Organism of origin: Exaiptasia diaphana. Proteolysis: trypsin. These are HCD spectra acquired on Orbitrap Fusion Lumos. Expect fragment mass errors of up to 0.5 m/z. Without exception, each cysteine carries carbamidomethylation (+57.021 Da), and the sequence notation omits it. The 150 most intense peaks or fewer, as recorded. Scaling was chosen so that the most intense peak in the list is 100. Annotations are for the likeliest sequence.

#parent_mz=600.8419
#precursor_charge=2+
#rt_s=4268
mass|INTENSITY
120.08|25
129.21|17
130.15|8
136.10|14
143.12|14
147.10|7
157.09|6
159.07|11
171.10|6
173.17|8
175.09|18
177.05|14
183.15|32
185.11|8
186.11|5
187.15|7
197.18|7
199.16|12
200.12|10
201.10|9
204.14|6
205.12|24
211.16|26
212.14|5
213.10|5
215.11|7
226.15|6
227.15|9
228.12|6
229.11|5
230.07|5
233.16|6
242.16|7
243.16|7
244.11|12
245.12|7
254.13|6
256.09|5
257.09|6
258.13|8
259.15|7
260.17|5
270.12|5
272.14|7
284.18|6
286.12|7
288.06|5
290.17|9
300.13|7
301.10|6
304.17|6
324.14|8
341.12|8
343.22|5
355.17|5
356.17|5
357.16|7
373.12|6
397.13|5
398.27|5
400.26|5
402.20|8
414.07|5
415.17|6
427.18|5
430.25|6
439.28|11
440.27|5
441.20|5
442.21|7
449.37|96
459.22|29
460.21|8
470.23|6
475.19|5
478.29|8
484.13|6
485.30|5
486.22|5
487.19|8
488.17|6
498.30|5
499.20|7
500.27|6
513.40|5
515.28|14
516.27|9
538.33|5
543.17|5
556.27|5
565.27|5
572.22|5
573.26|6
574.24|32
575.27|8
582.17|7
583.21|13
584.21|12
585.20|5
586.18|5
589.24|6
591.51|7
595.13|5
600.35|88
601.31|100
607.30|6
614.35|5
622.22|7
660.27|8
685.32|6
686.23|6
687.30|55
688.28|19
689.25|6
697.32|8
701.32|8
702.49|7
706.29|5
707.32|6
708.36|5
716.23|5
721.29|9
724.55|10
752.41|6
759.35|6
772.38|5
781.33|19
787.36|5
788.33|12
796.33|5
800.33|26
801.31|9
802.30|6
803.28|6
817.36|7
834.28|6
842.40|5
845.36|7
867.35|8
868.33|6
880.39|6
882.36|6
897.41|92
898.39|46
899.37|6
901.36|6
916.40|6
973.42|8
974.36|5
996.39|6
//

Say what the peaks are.
- y9(2+), 449.37
- y9, 897.41
- y7, 687.30
- y9+i, 898.39
- y6, 574.24
- y5, 459.22
- y8, 800.33
- b2, 205.12
- y7+i, 688.28
- b8-H2O, 781.33
- y1, 175.09
- a2, 177.05
- y8+i, 801.31
- y5+i, 460.21
- y6+i, 575.27
- y4, 402.20
- y5-NH3, 442.21
- b3-H2O, 286.12
- b3, 304.17
- y1-H2O, 157.09
- y2-NH3, 257.09
- y6-H2O, 556.27
- a5, 486.22
- y2-H2O, 256.09

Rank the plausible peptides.
FGVPLLDGGAVR
ID confidence: 0.99